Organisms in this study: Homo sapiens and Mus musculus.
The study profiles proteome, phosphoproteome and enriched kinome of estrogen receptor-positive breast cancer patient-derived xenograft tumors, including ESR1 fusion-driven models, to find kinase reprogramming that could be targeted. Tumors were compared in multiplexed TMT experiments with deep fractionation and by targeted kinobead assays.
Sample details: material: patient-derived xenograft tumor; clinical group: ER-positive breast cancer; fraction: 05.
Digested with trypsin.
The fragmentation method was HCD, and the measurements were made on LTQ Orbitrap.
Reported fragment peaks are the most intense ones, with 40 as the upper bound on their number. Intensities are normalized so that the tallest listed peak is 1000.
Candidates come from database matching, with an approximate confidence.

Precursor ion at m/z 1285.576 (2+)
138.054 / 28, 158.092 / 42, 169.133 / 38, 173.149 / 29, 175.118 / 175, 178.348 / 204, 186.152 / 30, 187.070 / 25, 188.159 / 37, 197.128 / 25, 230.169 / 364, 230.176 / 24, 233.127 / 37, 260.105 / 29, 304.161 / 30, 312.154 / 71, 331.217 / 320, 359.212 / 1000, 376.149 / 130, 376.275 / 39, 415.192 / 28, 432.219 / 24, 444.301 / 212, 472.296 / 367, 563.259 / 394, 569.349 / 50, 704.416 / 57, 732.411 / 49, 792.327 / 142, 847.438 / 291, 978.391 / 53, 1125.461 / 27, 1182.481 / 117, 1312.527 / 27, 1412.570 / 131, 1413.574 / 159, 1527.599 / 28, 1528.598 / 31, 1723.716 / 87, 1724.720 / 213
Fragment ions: y1-NH3 at 158.092 | PV-CO internal at 169.133 | y1 at 175.118 | EG internal at 187.070 | PV internal at 197.128 | tag ion at 230.169 | MQ internal at 260.105 | y2 at 304.161 | DPV internal at 312.154 | a1 at 331.217 | b1 at 359.212 | PYD internal at 376.149 | y3-NH3 at 415.192 | y3 at 432.219 | a2 at 444.301 | b2 at 472.296 | y4 at 563.259 | b3 at 569.349 | a4 at 704.416 | b4 at 732.411 | y7 at 792.327 | b5 at 847.438 | y9 at 978.391 | y10 at 1125.461 | y11 at 1182.481 | y13 at 1412.570 | y13 M+1 at 1413.574 | y14 at 1527.599 | y14 M+1 at 1528.598 | y16 at 1723.716
Possible identities:
1. [TMT6plex]-ELPYDPVDTEGFGEGGDMQER (very strong, 99%)
Molecular formula: C107[13C]4H165N26[15N]O41S; Intensity explained: 87%; Bond coverage: 15 of 20; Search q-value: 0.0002; Species: Homo sapiens; Neutral mass: 2569.137 Da; Residues the ladder does not order: P6-V7, T9-E10, G13-E14, G15-D17